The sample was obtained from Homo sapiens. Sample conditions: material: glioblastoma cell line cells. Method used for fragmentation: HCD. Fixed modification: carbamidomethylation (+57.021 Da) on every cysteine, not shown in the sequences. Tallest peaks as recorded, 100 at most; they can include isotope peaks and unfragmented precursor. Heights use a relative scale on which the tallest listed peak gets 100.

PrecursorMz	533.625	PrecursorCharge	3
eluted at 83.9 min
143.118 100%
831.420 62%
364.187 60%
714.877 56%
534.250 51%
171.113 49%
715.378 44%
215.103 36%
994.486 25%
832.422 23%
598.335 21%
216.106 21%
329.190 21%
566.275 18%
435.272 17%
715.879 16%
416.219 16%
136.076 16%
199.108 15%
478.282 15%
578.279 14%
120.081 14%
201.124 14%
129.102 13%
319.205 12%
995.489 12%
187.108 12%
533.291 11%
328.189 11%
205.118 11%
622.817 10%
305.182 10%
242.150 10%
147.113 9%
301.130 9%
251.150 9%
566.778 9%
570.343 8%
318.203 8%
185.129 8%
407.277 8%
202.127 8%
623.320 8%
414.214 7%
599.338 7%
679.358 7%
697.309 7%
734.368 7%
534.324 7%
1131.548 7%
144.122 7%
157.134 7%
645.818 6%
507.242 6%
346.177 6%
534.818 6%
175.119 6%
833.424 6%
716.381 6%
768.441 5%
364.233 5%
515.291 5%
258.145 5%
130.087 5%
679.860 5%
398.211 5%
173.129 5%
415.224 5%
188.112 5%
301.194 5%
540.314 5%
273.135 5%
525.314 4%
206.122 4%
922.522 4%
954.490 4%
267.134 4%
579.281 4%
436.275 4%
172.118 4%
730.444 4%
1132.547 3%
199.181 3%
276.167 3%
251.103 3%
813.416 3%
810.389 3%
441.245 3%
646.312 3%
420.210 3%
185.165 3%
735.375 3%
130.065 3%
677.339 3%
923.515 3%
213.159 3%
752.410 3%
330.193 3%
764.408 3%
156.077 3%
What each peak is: 147.113 (y1), 305.182 (y3), 420.210 (y4), 507.242 (y5), 578.279 (y6), 734.368 (y8), 831.420 (y9), 994.486 (y10), 1131.548 (y11), 566.275 (y11²⁺), 622.817 (y12²⁺), 679.358 (y13²⁺), 714.877 (y14²⁺), 764.408 (y15²⁺), 171.113 (b2), 242.150 (b3), 768.441 (b7), 922.522 (b9), 129.102 (y1-H2O), 130.087 (y1-NH3), 813.416 (y9-H2O), 143.118 (a2), 157.134 (internal AI-CO), 185.129 (internal AI), 251.150 (internal LH), 258.145 (internal VAS), 273.135 (internal HY-CO), 301.130 (internal HY), 364.233 (internal ILH), 414.214 (internal LHY), 435.272 (internal AILH), 136.076 (Y immonium), 144.122 (a2 M+1), 172.118 (b2 M+1), 436.275 (internal AILH M+1), 566.778 (y11²⁺ M+1), 579.281 (y6 M+1), 623.320 (y12²⁺ M+1), 679.860 (y13²⁺ M+1), 715.378 (y14²⁺ M+1), 715.879 (y14²⁺ M+2), 716.381 (y14²⁺ M+3), 735.375 (y8 M+1), 832.422 (y9 M+1), 833.424 (y9 M+2), 995.489 (y10 M+1), 1132.547 (y11 M+1)
Best candidate: AVAILHYPGVASN(+0.98)GTK (confidence 99%)
Modified residues: deamidation on N13; Calculated monoisotopic mass: 1597.8464 Da; Backbone bonds with an ion: 14 of 15; Protein: Cbp/p300-interacting transactivator 1 (CITED1, Q99966); Location: 41-56; Species: Homo sapiens; Observed mass: 1597.853 Da